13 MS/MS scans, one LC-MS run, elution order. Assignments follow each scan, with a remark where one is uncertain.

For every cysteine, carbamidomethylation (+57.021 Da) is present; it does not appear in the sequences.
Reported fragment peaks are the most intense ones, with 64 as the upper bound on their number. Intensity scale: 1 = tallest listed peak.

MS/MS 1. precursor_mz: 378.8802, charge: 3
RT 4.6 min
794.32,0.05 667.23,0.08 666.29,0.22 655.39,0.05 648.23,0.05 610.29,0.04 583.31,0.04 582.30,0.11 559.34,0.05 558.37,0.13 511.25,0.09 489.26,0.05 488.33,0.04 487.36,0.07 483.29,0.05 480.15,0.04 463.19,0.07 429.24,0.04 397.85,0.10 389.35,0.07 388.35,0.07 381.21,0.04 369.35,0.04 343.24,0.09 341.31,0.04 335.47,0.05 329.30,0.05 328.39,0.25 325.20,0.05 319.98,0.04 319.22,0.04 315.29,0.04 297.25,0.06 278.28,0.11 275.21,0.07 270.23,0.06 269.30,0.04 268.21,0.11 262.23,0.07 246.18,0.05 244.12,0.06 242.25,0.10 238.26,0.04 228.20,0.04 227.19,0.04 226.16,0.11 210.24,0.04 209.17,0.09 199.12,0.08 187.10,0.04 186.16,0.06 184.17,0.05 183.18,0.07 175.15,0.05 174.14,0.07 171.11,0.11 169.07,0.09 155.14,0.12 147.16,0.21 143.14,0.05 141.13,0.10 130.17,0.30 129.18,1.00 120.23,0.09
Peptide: SLGTKAVSM[Oxidation]PK [35%]
Marked peaks: 129.18 [y1-H2O] | 147.16 [y1] | 226.16 [y2-H2O] | 487.36 [b5] | 558.37 [b6] | 648.23 [y6]

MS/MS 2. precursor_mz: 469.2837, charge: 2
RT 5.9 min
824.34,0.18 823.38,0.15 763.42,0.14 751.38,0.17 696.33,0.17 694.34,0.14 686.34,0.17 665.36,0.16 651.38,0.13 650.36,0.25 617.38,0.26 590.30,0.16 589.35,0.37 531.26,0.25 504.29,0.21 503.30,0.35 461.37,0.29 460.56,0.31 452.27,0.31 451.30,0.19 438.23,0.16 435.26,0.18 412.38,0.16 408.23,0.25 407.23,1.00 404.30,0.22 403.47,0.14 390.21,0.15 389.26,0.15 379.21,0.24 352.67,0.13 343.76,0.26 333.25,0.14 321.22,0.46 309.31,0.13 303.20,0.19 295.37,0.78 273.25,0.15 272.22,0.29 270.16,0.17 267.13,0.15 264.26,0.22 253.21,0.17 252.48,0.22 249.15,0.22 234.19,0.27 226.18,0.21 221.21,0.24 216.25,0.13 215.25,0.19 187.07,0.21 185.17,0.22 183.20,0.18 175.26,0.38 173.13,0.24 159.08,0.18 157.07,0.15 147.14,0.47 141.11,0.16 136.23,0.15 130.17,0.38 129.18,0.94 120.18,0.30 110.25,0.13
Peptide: RLHPLSSK [90%]
Marked peaks: 129.18 [a1 or y1-H2O] | 147.14 [y1] | 234.19 [y2] | 253.21 [b2-NH3] | 270.16 [b2] | 303.20 [y3-H2O] | 321.22 [y3] | 379.21 [a3] | 389.26 [b3-H2O] | 390.21 [b3-NH3] | 407.23 [b3] | 408.23 [b3 iso1] | 460.56 [precursor-H2O^2] | 531.26 [y5] | 617.38 [b5] | 650.36 [y6-H2O] | 763.42 [y7-H2O or a7]

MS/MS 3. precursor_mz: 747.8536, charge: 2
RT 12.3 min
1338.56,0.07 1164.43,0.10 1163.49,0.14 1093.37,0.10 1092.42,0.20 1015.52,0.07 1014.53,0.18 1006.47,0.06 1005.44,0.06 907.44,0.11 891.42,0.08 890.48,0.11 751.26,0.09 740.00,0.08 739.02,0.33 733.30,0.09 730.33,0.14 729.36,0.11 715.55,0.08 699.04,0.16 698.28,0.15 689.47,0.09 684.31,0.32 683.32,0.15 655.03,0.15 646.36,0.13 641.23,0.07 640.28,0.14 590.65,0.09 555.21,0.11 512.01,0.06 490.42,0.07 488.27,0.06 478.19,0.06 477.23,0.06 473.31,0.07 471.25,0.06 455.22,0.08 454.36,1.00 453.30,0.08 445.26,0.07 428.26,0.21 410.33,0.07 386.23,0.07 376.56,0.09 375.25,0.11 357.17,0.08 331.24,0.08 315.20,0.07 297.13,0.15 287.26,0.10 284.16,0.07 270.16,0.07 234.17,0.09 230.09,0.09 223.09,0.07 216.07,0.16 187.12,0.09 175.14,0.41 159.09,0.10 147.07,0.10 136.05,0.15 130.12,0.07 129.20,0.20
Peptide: RVSQASDSYYYR [25%]; DQIAEM[Oxidation]AFNGAGVR [15%]
Another sequence also explains some of the peaks.
Marked peaks (best match): 129.20 [a1] | 136.05 [imm Y] | 175.14 [y1] | 315.20 [a3] | 453.30 [b4-H2O] | 454.36 [b4-NH3] | 455.22 [b4-NH3 iso1] | 471.25 [b4] | 477.23 [y7^2] | 646.36 [y4-H2O] | 733.30 [y5-H2O] | 739.02 [precursor-H2O^2] | 751.26 [y5] | 1338.56 [y11]

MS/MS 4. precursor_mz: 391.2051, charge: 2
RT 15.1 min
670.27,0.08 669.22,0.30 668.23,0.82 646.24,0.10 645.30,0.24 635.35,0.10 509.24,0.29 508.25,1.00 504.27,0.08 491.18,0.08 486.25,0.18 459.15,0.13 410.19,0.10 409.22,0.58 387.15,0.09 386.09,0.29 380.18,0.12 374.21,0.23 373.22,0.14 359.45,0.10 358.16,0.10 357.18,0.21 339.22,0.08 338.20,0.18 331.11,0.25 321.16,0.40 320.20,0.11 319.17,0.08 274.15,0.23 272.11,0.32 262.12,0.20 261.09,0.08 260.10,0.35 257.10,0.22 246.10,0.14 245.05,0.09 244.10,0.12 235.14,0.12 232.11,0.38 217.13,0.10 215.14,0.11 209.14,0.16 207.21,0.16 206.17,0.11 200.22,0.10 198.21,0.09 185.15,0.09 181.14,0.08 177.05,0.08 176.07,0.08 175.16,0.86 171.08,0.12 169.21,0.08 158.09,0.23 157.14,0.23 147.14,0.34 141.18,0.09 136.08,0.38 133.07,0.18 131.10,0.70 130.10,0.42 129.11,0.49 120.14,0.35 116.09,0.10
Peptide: AGMLFSR [55%]
Marked peaks: 120.14 [imm F] | 129.11 [b2] | 157.14 [y1-H2O] | 158.09 [y1-NH3] | 175.16 [y1] | 232.11 [a3] | 260.10 [b3] | 262.12 [y2] | 373.22 [b4] | 409.22 [y3] | 410.19 [y3 iso1] | 504.27 [y4-H2O]

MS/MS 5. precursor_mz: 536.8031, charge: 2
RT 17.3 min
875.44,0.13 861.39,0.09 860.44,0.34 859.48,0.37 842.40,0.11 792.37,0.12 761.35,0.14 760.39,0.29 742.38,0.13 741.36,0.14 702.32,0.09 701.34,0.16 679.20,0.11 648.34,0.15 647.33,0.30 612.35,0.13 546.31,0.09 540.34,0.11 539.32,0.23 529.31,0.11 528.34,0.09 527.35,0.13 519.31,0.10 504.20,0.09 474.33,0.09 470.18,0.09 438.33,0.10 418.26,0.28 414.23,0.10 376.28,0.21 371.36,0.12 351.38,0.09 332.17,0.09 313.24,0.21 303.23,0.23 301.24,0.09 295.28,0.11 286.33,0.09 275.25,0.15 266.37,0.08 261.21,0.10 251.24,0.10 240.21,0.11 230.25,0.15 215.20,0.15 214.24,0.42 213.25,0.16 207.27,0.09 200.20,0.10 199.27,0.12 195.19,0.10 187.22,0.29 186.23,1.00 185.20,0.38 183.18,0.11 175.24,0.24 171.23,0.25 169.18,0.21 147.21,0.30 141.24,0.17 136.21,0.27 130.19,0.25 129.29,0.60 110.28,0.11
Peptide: VISEAVAAAGGK [65%]
Marked peaks: 129.29 [y1-H2O] | 147.21 [y1] | 185.20 [a2] | 186.23 [y2-H2O] | 195.19 [b2-H2O] | 213.25 [b2] | 261.21 [y3] | 332.17 [y4] | 474.33 [y6] | 741.36 [b8]

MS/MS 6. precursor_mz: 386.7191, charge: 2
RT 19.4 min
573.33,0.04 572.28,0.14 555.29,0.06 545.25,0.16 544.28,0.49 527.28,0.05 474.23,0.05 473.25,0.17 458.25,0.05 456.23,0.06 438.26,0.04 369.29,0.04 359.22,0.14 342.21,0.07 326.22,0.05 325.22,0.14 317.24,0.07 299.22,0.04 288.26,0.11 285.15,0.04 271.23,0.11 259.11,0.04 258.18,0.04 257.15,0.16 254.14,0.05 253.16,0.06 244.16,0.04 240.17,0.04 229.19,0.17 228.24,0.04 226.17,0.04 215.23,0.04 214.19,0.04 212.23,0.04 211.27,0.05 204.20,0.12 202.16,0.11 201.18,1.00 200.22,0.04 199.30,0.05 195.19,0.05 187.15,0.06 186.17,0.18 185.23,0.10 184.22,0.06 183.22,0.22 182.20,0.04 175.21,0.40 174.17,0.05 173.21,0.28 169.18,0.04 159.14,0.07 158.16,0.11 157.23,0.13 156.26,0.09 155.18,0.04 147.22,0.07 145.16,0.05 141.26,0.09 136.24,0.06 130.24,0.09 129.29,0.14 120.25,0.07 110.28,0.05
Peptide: DLANAIR [90%]
Marked peaks: 157.23 [y1-H2O] | 175.21 [y1] | 201.18 [a2] | 229.19 [b2] | 271.23 [y2-NH3] | 288.26 [y2] | 359.22 [y3] | 473.25 [y4] | 474.23 [y4 iso1] | 544.28 [y5] | 545.25 [y5 iso1]

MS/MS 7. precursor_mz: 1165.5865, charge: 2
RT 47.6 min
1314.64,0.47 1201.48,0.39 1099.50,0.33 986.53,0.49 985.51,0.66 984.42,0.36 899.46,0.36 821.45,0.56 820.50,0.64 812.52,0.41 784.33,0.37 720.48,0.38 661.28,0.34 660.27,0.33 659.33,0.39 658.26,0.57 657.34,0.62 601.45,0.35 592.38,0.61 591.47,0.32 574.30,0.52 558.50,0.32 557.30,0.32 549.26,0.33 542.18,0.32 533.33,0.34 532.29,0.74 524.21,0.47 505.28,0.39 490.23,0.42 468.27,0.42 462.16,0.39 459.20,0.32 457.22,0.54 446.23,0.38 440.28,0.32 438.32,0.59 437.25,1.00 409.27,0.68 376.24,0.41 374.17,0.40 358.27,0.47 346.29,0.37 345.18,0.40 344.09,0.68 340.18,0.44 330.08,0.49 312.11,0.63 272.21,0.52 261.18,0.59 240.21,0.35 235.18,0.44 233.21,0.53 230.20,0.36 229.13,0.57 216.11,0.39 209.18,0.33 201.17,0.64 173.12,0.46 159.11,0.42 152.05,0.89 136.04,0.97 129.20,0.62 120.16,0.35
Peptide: no confident match

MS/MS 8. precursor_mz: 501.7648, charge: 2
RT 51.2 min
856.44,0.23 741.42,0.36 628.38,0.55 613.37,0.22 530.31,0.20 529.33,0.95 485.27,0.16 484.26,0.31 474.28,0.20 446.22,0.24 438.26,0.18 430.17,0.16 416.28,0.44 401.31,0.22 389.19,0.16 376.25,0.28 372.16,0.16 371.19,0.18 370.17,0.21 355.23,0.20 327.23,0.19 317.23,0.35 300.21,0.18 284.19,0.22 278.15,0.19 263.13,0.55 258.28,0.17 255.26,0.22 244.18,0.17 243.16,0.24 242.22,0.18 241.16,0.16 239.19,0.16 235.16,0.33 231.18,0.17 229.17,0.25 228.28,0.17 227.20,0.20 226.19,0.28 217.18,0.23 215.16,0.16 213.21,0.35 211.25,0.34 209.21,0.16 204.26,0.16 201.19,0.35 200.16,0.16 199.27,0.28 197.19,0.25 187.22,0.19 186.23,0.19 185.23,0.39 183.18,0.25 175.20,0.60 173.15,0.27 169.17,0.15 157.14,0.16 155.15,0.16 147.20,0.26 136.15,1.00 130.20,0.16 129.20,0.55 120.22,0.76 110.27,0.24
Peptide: unknown

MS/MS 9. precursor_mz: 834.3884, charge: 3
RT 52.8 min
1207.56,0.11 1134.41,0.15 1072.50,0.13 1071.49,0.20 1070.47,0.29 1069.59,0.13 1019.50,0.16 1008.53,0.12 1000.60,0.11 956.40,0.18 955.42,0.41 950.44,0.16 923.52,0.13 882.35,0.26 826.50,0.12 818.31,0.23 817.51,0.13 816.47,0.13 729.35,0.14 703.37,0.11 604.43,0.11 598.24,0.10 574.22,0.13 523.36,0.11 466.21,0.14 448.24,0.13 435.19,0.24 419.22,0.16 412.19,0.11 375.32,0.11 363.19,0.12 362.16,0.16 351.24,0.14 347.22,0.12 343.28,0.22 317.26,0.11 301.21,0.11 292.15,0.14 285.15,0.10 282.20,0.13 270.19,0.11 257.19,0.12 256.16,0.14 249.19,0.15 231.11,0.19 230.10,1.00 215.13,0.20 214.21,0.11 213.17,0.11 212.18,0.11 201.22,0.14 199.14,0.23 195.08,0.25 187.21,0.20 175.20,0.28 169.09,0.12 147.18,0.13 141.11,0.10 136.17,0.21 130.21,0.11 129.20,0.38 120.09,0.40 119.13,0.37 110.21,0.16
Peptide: VTNKKGNTSLYDHNDNTSDYSK [35%]
Marked peaks: 110.21 [imm H] | 129.20 [y1-H2O] | 136.17 [imm Y] | 147.18 [y1] | 199.14 [y3^2] | 201.22 [b2] | 826.50 [b8-NH3] | 1134.41 [b20^2]

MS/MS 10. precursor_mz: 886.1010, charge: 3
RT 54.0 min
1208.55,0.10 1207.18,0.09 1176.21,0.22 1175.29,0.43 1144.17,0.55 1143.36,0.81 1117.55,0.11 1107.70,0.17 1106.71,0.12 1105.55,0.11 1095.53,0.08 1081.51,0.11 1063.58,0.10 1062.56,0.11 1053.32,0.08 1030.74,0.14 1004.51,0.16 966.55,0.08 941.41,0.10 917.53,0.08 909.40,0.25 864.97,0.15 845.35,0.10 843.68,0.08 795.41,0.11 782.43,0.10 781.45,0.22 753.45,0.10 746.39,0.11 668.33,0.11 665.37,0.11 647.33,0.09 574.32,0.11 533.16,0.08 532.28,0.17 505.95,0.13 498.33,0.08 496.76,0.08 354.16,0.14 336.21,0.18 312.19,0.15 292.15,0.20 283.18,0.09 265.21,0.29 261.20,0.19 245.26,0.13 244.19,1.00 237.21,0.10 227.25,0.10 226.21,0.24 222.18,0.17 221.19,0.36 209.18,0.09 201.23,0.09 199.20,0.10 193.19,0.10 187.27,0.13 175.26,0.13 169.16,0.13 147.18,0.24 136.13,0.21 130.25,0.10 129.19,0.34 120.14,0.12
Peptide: none found

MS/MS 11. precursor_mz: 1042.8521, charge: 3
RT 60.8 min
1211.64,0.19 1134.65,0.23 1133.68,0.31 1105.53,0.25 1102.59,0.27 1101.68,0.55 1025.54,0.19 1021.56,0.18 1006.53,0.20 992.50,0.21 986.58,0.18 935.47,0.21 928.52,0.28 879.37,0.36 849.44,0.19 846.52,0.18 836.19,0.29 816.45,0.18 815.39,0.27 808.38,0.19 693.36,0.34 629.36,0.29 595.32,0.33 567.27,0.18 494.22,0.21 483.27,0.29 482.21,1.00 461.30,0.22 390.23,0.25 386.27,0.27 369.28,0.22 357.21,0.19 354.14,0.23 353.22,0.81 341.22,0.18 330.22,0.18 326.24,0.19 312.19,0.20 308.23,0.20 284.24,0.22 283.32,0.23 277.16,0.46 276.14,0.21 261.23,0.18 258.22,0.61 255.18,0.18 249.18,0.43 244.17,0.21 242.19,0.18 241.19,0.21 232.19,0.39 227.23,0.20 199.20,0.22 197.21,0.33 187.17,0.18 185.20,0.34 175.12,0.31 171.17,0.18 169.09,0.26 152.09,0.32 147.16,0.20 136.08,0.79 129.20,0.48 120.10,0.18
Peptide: YILAVEGNPPLGEQGM[Oxidation]FCISSGRPFIEK at M+1 [75%]
Marked peaks: 120.10 [imm F] | 129.20 [y1-H2O] | 136.08 [imm Y] | 147.16 [y1] | 249.18 [a2] | 276.14 [y2] | 277.16 [b2] | 390.23 [b3] | 461.30 [b4] | 567.27 [y10^2] | 846.52 [y7] | 1133.68 [y10] | 1134.65 [y10 iso1]

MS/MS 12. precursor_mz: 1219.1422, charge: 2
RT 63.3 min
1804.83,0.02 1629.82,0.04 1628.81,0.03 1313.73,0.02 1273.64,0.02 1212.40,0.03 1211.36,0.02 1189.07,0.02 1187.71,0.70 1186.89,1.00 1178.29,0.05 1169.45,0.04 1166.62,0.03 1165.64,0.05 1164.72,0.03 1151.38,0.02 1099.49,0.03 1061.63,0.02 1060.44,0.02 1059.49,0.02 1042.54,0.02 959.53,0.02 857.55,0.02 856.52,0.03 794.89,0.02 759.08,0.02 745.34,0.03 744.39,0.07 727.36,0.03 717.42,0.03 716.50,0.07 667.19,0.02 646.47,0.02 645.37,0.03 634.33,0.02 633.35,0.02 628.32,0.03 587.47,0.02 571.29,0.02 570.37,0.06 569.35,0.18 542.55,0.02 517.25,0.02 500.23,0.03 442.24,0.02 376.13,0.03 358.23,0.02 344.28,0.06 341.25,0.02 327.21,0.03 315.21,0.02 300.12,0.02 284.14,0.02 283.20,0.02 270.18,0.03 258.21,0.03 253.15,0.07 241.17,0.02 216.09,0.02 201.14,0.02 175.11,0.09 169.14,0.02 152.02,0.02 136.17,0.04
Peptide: unassigned

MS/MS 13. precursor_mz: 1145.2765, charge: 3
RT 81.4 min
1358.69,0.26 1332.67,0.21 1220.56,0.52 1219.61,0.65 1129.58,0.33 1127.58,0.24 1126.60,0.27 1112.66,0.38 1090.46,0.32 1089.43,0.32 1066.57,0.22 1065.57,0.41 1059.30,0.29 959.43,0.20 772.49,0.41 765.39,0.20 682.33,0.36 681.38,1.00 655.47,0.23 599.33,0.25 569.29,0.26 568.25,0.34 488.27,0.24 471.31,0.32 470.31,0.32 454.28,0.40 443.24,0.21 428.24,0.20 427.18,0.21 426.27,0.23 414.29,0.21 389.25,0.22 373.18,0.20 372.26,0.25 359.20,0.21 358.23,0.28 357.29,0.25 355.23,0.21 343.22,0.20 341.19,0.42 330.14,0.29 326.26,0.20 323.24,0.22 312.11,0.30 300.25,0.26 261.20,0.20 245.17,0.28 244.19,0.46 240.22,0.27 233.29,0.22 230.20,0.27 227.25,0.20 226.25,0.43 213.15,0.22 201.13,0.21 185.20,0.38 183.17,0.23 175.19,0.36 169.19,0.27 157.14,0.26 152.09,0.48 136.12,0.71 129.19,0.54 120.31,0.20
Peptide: no peptide assigned

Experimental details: Species sampled: Escherichia coli. Clinical Escherichia coli and Klebsiella pneumoniae isolates were profiled by whole genome sequencing, broth microdilution susceptibility testing and shotgun proteomics to see which antimicrobial resistance proteins can be detected by LC-MS/MS and explain resistance to beta-lactams, aminoglycosides and fluoroquinolones. Protein abundances, including porins, were compared between resistant and susceptible isolates. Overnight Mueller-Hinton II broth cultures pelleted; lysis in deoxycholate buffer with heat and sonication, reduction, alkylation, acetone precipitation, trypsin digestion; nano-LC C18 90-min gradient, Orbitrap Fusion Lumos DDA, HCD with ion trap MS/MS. The sample: material: cell pellet; medium: Mueller-Hinton II broth; time: overnight culture. Enzyme used for proteolysis: trypsin. Which instrument and fragmentation? Orbitrap Fusion Lumos and HCD. Fragments were measured at unit resolution, so match them within 0.5 m/z.